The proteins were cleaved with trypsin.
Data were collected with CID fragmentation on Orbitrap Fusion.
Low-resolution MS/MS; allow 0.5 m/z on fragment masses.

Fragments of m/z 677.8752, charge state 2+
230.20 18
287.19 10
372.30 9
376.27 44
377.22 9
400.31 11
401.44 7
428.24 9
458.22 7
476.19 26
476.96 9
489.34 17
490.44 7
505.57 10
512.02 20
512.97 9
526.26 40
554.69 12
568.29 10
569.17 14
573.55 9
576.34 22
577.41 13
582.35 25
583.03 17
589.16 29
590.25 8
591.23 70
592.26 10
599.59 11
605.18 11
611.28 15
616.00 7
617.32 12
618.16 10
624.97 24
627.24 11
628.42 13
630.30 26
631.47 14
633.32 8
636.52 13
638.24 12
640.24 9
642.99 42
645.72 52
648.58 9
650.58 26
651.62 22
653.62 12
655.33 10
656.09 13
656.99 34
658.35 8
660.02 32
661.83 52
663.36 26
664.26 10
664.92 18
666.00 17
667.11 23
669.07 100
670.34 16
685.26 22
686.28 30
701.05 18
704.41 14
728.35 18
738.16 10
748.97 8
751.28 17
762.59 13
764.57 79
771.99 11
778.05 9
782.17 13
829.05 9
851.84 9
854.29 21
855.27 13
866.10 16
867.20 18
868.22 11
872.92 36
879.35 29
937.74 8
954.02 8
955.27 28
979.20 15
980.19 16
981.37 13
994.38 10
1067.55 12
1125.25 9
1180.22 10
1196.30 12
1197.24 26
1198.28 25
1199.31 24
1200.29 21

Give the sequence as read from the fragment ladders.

Precursor (2+) at m/z 677.8752: neutral mass 1353.736 Da.

y fragments, read from the C-terminus, starting with one water and one proton (19.018):
y1 376.27: +357.25 = K(+229.16)
y2 489.34: +113.07 = L/I
y3 617.32: +127.98 = Q
y4 764.57: +147.25 = F
y5 879.35: +114.78 = D
y6 994.38: +115.03 = D
Remainder from the last y ion to MH+: 360.36 = M with the terminal +229.16

b series, N-terminal end first, starting from the mass of a proton (1.007):
b2 476.19: +475.18 = a mass that would fit D + M, or F + V, or M(+15.99) + V, after taking off the terminal +229.16
b3 591.23: +115.04 = D

Answer: the peptide is (tmt)-MDDFQLK(tmt), with calculated mass 1353.737 Da. The masses do not tell L from I, so that choice is not read from the ladders.

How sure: high, 99%
Peak assignments: 376.27: y1, 377.22: y1 isotope, 458.22: b2-18, 476.19: b2, 489.34: y2, 490.44: y2 isotope, 591.23: b3, 592.26: b3 isotope, 617.32: y3, 669.07: precursor-18^2, 764.57: y4, 879.35: y5, 994.38: y6